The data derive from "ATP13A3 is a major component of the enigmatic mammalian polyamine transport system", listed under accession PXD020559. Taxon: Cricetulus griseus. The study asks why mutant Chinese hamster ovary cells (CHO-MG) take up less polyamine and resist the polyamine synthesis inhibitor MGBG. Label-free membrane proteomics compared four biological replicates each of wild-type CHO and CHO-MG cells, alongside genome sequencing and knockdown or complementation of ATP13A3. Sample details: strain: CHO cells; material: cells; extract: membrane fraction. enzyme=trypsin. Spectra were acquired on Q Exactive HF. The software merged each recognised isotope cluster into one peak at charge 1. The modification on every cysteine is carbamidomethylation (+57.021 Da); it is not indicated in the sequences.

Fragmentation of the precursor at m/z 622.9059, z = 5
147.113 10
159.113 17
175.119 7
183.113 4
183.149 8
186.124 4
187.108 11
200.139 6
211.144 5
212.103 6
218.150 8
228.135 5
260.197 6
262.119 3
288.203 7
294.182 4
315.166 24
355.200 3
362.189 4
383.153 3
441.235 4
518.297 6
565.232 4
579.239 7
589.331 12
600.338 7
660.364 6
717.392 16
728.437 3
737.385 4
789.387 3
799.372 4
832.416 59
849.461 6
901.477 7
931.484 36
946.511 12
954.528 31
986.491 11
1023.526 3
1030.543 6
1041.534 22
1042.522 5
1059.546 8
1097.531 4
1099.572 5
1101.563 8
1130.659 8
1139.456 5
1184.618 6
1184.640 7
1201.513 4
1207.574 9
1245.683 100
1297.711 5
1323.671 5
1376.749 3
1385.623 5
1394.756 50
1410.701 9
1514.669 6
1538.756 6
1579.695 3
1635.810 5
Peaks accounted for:
y_1 147.113
y_2 218.150
y_6 600.338
y_7 728.437
y_9 954.528
y_11 1184.618
y_12 1297.711
y_13 1394.756
b_5 565.232
b_13 1385.623
b_14 1514.669
y_2-H2O 200.139
y_13-H2O 1376.749
EKG internal 315.166
PEK internal 355.200
PLTE internal 441.235
First choice: TPNHDGGKHTEPNETTPLTEPEKGPVEAK - 90%
Monoisotopic mass: 3109.4952 Da | Bond coverage: 11 of 28 | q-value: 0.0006 | Protein: Neural cell adhesion molecule 1 (Ncam1, A0A9J7JFY5) | Species: Cricetulus griseus